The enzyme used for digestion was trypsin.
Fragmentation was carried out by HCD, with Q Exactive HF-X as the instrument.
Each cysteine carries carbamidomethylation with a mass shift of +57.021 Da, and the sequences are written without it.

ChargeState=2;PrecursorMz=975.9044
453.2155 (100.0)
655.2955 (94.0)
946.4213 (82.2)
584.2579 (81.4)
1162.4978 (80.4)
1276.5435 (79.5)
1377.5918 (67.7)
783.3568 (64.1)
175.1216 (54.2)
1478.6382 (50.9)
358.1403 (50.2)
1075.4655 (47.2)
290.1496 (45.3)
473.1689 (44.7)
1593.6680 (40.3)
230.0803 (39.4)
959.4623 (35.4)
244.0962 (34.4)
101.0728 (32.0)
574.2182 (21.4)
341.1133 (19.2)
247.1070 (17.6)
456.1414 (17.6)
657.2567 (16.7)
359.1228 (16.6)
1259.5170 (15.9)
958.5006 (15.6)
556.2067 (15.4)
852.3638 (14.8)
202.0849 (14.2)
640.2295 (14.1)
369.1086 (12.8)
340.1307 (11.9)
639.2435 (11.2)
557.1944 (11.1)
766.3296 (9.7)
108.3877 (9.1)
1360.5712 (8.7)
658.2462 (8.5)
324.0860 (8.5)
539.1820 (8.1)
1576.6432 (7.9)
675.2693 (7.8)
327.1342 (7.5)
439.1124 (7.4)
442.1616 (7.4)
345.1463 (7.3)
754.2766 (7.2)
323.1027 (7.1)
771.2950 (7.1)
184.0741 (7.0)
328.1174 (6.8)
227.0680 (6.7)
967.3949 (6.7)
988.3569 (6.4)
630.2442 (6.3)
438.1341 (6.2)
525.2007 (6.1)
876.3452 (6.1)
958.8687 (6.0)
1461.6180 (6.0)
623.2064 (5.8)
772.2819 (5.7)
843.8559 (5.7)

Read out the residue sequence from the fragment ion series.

Neutral mass 1949.794 Da (precursor m/z 975.9044, 2+).

The y-ion series, read from the C-terminus, with a start of 19.018 (water plus a proton):
y1 175.1216: +156.1038 = R
y2 290.1496: +115.0280 = D
y3 453.2155: +163.0659 = Y
y4 584.2579: +131.0424 = M
y5 655.2955: +71.0376 = A
y6 783.3568: +128.0613 = Q
y7 946.4213: +163.0645 = Y
y8 1075.4655: +129.0442 = E
y9 1162.4978: +87.0323 = S
y10 1276.5435: +114.0457 = N
y11 1377.5918: +101.0483 = T
y12 1478.6382: +101.0464 = T
y13 1593.6680: +115.0298 = D
Intact peptide (MH+) less the final y ion: 357.13 = a gap, not read here

From a start of one proton (1.007), the b ions read from the N-terminal end:
b2 230.0803: +229.0730 = a gap that fits D + N (order open)
b3 358.1403: +128.0600 = Q
b4 473.1689: +115.0286 = D
b5 574.2182: +101.0493 = T
b6 675.2693: +101.0511 = T
b8 876.3452: +201.0759 = a gap that fits N + S (order open)

Sequence with mass gaps: [229.0730 Da]QDTTNSEYQAMYDR.

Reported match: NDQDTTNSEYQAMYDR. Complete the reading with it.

229.0730: ND, 229.070 by calculation
Its calculated mass is 1949.770 Da, and the precursor gives 1949.794.

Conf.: very strong
Peak annotations: {"imm(Q)": 101.0728, "y1+": 175.1216, "a2+": 202.0849, "b2+": 230.0803, "DQ internal": 244.0962, "y2+": 290.1496, "QDT-H2O internal": 327.1342, "b3-H2O+": 340.1307, "b3-NH3+": 341.1133, "QDT internal": 345.1463, "b3+": 358.1403, "DQD internal": 359.1228, "y3+": 453.2155, "b4-NH3+": 456.1414, "b4+": 473.1689, "b5-H2O+": 556.2067, "b5-NH3+": 557.1944, "b5+": 574.2182, "y4+": 584.2579, "y5+": 655.2955, "b6-H2O+": 657.2567, "b6-NH3+": 658.2462, "b6+": 675.2693, "y6-NH3+": 766.3296, "b7-H2O+": 771.2950, "b7-NH3+": 772.2819, "y6+": 783.3568, "y14-H2O++": 852.3638, "b8+": 876.3452, "y7+": 946.4213, "parent-NH3++": 967.3949, "b9-NH3+": 988.3569, "y8+": 1075.4655, "y9+": 1162.4978, "y10-NH3+": 1259.5170, "y10+": 1276.5435, "y11-NH3+": 1360.5712, "y11+": 1377.5918, "y12-NH3+": 1461.6180, "y12+": 1478.6382, "y13-NH3+": 1576.6432, "y13+": 1593.6680}